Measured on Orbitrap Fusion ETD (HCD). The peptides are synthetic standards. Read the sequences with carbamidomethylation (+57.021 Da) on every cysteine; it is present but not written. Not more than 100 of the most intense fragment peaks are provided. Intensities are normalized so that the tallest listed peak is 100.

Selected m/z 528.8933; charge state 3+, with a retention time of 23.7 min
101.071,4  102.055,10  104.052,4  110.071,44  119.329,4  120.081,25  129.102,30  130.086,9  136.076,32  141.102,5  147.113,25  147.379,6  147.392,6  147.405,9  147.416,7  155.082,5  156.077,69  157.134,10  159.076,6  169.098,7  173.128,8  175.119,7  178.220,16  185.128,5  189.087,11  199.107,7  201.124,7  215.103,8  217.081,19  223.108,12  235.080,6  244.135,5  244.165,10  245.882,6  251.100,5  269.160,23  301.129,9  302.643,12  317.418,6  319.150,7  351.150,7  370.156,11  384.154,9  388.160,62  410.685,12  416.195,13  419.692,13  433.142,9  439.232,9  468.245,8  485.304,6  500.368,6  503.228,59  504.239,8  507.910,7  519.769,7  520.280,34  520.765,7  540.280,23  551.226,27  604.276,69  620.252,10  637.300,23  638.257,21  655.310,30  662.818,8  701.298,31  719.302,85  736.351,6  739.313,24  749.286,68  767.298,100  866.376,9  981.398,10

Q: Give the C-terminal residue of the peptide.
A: H, that is, histidine.

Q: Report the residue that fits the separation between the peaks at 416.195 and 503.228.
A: Delta = 87.033; match: serine (S) (residue mass 87.032).

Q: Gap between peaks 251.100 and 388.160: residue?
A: The two peaks differ by 137.060; this matches histidine (H), residue mass 137.059.

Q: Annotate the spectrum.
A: 767.298 b6, 719.302 y6, 604.276 y5, 156.077 y1, 749.286 b6-H2O, 388.160 b3, 503.228 y4, 110.071 imm H, 136.076 imm Y, 701.298 y6-H2O, 655.310 y6-CH4SO, 551.226 b4, 739.313 a6, 540.280 y5-CH4SO, 269.160 y2, 638.257 b5, 217.081 internal SE, 416.195 y3, 302.643 y5++, 223.108 a2, 189.087 internal TS, 370.156 b3-H2O, 620.252 b5-H2O, 102.055 imm E, 981.398 b8, 301.129 internal YH, 866.376 b7, 384.154 b6++, 439.232 y4-CH4SO, 504.239 y4 isotope, 215.103 internal VD, 351.150 y6-H2O++, 251.100 b2, 104.052 imm M

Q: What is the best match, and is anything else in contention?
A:
- SYHYSEVDTSM(ox)LH (near certain)

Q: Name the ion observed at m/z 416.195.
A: m/z 416.195 = y3; the last 3 residues (MLH), charge 1+.

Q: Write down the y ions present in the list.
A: y1, y2, y3, y4, y5 and y6.